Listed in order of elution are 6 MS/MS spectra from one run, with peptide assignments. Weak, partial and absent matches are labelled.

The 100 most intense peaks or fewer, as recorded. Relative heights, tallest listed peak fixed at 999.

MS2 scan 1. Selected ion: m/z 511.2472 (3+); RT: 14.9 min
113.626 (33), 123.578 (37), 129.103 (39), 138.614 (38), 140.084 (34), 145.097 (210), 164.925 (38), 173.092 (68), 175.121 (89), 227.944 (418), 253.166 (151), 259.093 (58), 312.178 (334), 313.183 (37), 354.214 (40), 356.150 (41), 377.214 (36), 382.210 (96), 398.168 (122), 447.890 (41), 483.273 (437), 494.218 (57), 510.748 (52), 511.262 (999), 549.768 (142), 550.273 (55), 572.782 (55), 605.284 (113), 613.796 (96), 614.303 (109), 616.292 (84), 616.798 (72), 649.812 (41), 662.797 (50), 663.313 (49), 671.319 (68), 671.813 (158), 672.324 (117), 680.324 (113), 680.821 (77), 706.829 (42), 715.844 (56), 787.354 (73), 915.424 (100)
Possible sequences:
1. TAQSEETRVW[Dioxidation]HR: leaning
Peak labels: y(1) at 175.121, y(2) at 312.178, y(8) 2+ at 572.782, y(9) 2+ at 616.292, y(10) 2+ at 680.324, y(11) 2+ at 715.844, b(2) at 173.092, y(10)-H2O 2+ at 671.319, y(10)-NH3 2+ at 671.813, y(11)-H2O 2+ at 706.829, a(2) at 145.097, y(2) iso1 at 313.183, y(9) 2+ iso1 at 616.798, y(10) 2+ iso1 at 680.821

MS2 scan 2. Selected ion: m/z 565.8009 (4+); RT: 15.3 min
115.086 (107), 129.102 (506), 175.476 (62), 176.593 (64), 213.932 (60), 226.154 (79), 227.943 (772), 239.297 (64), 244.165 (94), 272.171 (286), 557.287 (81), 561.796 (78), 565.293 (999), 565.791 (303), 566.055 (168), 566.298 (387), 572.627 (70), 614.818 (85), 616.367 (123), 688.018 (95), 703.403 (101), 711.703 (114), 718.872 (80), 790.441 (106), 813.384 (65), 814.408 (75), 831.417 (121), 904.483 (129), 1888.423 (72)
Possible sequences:
1. KADGVKPQTN[Deamidated]STKNSSAITSPK: leaning
2. KADGVKPQ[Deamidated]TNSTKNSSAITSPK: doubtful
Peak labels (best match): y(2) at 244.165, y(6) at 616.367, y(7) at 703.403, y(8) at 790.441, y(9) at 904.483, y(14) 2+ at 718.872, y(16) 2+ at 831.417, b(12) 2+ at 614.818, b(17) 3+ at 572.627, y(1)-H2O at 129.102, b(16)-NH3 2+ at 814.408

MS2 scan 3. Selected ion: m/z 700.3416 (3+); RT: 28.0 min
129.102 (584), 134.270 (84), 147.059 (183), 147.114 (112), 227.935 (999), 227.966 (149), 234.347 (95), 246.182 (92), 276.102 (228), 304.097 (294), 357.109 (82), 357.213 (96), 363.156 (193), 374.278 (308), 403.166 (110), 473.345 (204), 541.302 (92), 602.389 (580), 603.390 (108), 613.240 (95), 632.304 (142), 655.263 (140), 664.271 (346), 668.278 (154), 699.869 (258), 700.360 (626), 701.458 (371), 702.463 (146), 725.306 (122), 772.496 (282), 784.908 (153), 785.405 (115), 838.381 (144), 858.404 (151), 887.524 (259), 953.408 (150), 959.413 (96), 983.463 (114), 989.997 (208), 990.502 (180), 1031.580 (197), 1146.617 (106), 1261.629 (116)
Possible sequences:
1. C[Carbamidomethyl]E[Methyl]VQHGIDDGSDAVEVKVK: fairly confident
Peak labels: y(1) at 147.114, y(2) at 246.182, y(3) at 374.278, y(4) at 473.345, y(5) at 602.389, y(7) at 772.496, y(8) at 887.524, y(10) at 1031.580, y(12) at 1261.629, y(15) 2+ at 784.908, b(2) at 304.097, b(3) at 403.166, b(5) at 668.278, b(6) at 725.306, b(6) 2+ at 363.156, b(7) at 838.381, b(8) at 953.408, b(12) 2+ at 664.271, y(1)-H2O at 129.102, b(12)-H2O 2+ at 655.263, a(2) at 276.102, EVK internal at 357.213, y(5) iso1 at 603.390, y(15) 2+ iso1 at 785.405

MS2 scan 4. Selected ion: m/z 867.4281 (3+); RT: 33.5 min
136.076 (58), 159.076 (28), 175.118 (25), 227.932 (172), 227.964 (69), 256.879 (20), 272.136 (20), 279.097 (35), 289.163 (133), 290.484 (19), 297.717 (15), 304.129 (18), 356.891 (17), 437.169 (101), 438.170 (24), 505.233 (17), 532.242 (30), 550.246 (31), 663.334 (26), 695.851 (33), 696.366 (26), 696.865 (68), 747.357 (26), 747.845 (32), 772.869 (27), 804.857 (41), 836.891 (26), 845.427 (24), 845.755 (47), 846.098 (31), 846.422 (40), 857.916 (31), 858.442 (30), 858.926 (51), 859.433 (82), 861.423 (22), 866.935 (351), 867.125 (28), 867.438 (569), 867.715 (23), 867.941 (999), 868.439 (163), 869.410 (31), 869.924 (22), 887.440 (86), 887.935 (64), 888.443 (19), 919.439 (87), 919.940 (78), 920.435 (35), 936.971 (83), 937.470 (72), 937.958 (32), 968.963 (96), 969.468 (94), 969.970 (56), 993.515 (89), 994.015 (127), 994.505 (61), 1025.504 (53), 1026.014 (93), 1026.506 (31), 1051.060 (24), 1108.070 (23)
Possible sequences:
1. GTYDILVTKDNQM[Oxidation]RPVGQYDNR selected as M+1: fairly confident
Peak labels: y(1) at 175.118, y(2) at 289.163, y(12) 2+ at 747.357, y(13) 2+ at 804.857, y(15) 2+ at 919.439, y(16) 2+ at 968.963, y(17) 2+ at 1025.504, b(2) at 159.076, b(4) at 437.169, b(5) at 550.246, b(6) at 663.334, y(2)-NH3 at 272.136, y(16)-CH4SO 2+ at 936.971, y(17)-CH4SO 2+ at 993.515, b(3)-H2O at 304.129, b(5)-H2O at 532.242, b(8)-H2O at 845.427, precursor-CH4SO 3+ at 845.755, precursor-NH3 3+ at 861.423, Y immonium at 136.076, b(4) iso1 at 438.170, y(15) 2+ iso1 at 919.940, y(15) 2+ iso2 at 920.435, y(16)-CH4SO 2+ iso1 at 937.470, y(16) 2+ iso1 at 969.468, y(16) 2+ iso2 at 969.970, y(17)-CH4SO 2+ iso1 at 994.015, y(17) 2+ iso1 at 1026.014

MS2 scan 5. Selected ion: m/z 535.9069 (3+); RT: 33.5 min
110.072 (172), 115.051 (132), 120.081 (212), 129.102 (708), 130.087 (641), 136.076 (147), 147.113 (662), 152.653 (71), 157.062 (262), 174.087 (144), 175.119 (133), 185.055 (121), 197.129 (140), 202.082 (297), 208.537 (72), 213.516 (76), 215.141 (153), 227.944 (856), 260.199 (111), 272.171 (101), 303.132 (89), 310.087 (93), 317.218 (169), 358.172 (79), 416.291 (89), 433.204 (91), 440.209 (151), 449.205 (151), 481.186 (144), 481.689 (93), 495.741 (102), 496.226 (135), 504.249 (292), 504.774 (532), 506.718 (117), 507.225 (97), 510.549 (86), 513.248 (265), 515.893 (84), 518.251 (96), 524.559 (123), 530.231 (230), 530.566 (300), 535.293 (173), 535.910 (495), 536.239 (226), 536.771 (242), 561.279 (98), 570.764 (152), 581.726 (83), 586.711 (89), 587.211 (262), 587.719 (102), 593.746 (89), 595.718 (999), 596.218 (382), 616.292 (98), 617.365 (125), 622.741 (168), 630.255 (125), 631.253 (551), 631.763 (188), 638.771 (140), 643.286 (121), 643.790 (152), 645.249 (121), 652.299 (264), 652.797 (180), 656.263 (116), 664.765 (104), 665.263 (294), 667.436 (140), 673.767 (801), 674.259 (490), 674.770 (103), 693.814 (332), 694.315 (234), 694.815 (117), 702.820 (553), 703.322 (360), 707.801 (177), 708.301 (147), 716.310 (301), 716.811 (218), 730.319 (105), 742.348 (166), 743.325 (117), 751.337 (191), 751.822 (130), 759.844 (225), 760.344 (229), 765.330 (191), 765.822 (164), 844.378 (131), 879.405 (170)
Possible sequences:
1. SNTYDLQESNVGLK plus a calcium ion in place of two protons (+37.947 Da), site not determined: fairly confident
Peak labels: y(1) at 147.113, y(2) at 260.199, y(3) at 317.218, y(4) at 416.291, y(6) at 617.365, y(9) 2+ at 513.248, y(10) 2+ at 570.764, y(11) 2+ at 652.299, y(12) 2+ at 702.820, y(13) 2+ at 759.844, b(2) at 202.082, b(3) at 303.132, y(1)-H2O at 129.102, y(1)-NH3 at 130.087, y(9)-H2O 2+ at 504.249, y(11)-H2O 2+ at 643.286, y(11)-NH3 2+ at 643.790, y(12)-H2O 2+ at 693.814, y(13)-NH3 2+ at 751.337, b(2)-NH3 at 185.055, a(2) at 174.087, precursor-NH3 3+ at 530.231, precursor 3+ at 535.910, SNVG internal at 358.172, Y immonium at 136.076, precursor-NH3 3+ iso1 at 530.566, precursor 3+ iso1 at 536.239, y(11) 2+ iso1 at 652.797, y(12)-H2O 2+ iso1 at 694.315, y(12)-H2O 2+ iso2 at 694.815, y(12) 2+ iso1 at 703.322, y(13) 2+ iso1 at 760.344

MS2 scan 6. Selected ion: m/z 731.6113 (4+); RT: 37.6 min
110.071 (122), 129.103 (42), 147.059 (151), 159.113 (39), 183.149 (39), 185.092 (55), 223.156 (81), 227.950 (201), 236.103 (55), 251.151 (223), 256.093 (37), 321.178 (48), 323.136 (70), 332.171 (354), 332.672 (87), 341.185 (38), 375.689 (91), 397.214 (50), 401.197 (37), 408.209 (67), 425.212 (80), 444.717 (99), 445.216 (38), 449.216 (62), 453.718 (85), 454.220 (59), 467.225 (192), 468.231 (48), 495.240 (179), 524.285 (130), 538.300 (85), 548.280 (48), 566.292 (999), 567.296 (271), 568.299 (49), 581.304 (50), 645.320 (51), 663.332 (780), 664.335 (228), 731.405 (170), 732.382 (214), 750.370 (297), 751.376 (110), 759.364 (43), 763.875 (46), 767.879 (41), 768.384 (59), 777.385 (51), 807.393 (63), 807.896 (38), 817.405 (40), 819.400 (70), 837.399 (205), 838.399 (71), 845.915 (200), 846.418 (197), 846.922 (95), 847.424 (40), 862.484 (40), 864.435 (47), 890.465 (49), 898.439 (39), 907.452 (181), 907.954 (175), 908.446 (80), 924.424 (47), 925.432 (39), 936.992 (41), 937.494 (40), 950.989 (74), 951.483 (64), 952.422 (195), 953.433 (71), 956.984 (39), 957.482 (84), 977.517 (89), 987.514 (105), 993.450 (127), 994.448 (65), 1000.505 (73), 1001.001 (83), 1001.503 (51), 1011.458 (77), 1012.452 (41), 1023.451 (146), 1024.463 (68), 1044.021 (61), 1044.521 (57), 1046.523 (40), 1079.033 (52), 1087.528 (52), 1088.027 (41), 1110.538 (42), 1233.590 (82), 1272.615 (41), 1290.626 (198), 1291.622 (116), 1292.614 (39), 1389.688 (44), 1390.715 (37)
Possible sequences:
1. HLSEVPSC[Propionamide]SVSISHVGPIADSSPASSSSK: leaning
Peak labels: y(3) at 321.178, y(4) at 408.209, y(5) at 495.240, y(7) at 663.332, y(9) at 837.399, y(10) at 952.422, y(11) at 1023.451, y(13) at 1233.590, y(14) at 1290.626, y(15) at 1389.688, y(16) 2+ at 763.875, y(17) 2+ at 807.393, y(19) 2+ at 907.452, y(20) 2+ at 956.984, y(21) 2+ at 1000.505, b(2) at 251.151, b(4) at 467.225, b(5) at 566.292, b(6) 2+ at 332.171, b(7) at 750.370, b(7) 2+ at 375.689, b(8) at 924.424, b(9) at 1011.458, b(10) at 1110.538, b(14) 2+ at 767.879, b(15) 2+ at 817.405, b(16) 2+ at 845.915, b(18) 2+ at 950.989, b(20) 2+ at 1044.021, b(21) 2+ at 1087.528, y(1)-H2O at 129.103, y(7)-H2O at 645.320, y(9)-H2O at 819.400, y(14)-H2O at 1272.615, y(19)-H2O 2+ at 898.439, b(4)-H2O at 449.216, b(5)-H2O at 548.280, b(8)-H2O 2+ at 453.718, b(9)-H2O at 993.450, a(2) at 223.156, a(5) at 538.300, PS internal at 185.092, SISH internal at 425.212, H immonium at 110.071, b(6) 2+ iso1 at 332.672, b(8)-H2O 2+ iso1 at 454.220, b(4) iso1 at 468.231, b(5) iso1 at 567.296, b(5) iso2 at 568.299, y(7) iso1 at 664.335, b(7) iso1 at 751.376, b(14) 2+ iso1 at 768.384, y(17) 2+ iso1 at 807.896, y(9) iso1 at 838.399, b(16) 2+ iso1 at 846.418, b(16) 2+ iso2 at 846.922, b(16) 2+ iso3 at 847.424, y(19) 2+ iso1 at 907.954, b(8) iso1 at 925.432, b(18) 2+ iso1 at 951.483, y(10) iso1 at 953.433, y(20) 2+ iso1 at 957.482, b(9)-H2O iso1 at 994.448, y(21) 2+ iso1 at 1001.001, y(21) 2+ iso2 at 1001.503, y(11) iso1 at 1024.463, b(20) 2+ iso1 at 1044.521, b(21) 2+ iso1 at 1088.027, y(14) iso1 at 1291.622

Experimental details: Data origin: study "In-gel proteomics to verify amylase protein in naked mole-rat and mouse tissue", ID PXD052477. The study covers Mus musculus and Heterocephalus glaber. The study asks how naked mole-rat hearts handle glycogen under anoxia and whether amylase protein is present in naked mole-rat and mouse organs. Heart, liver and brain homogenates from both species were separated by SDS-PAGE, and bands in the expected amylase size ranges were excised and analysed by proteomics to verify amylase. The proteins underwent trypsin digestion. Peptides were fragmented with HCD and the spectra were recorded on Orbitrap Exploris 480.